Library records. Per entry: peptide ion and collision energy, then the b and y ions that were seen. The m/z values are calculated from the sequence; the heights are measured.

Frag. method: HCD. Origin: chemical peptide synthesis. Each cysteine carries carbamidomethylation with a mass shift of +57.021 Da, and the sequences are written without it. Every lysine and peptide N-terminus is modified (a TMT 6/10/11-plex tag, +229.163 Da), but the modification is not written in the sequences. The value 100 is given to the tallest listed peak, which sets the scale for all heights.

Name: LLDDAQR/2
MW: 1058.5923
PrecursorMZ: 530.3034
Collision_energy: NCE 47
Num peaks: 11
175.119 97 y1
303.178 10 y2
343.254 48 b1
374.215 100 y3
456.338 18 b2
489.242 42 y4
571.365 40 b3
604.269 5 y5
686.392 75 b4
717.353 8 y6
757.429 6 b5

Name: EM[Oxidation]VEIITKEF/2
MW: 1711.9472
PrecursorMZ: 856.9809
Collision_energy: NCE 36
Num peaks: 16
359.213 100 b1
506.248 24 b2
604.360 6 y8²⁺
605.317 10 b3
652.387 59 y3
709.920 6 b8²⁺
734.359 36 b4
753.434 95 y4
774.441 18 b9²⁺
847.443 29 b5
866.518 70 y5
960.527 19 b6
979.603 52 y6
1061.575 5 b7
1108.645 43 y7
1207.714 25 y8

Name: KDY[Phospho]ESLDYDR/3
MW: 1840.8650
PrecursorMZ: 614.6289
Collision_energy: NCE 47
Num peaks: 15
175.119 100 y1
290.146 7 y2
294.218 5 b1²⁺
351.731 46 b2²⁺
453.209 60 y3
537.767 10 b4²⁺
568.236 8 y4
581.283 6 b5²⁺
587.428 1 b1
681.320 4 y5
695.339 7 b7²⁺
702.455 2 b2
768.352 9 y6
897.395 2 y7
1140.425 3 y8

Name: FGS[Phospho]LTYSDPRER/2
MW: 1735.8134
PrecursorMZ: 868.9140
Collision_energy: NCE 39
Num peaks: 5
175.119 37 y1
304.162 14 y2
377.239 32 b1
434.260 24 b2
557.315 100 y4

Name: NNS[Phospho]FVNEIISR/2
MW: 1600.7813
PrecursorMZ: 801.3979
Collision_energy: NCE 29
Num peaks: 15
175.119 68 y1
262.151 39 y2
344.213 59 b1
375.235 24 y3
458.256 37 b2
488.319 61 y4
617.362 26 y5
731.405 57 y6
830.473 27 y7
871.391 37 b5
977.541 100 y8
985.434 10 b6
1114.477 30 b7
1227.561 20 b8
1258.583 9 y10

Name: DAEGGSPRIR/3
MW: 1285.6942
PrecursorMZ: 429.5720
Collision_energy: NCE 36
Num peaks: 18
175.119 100 y1
271.182 22 y4²⁺
288.203 19 y2
314.698 4 y5²⁺
345.197 41 b1
371.720 55 y7²⁺
416.234 91 b2
436.241 6 y8²⁺
444.304 4 y3
471.759 58 y9²⁺
500.256 23 b8²⁺
541.357 5 y4
545.277 52 b3
556.799 5 b9²⁺
602.298 24 b4
659.320 49 b5
742.432 9 y7
746.352 17 b6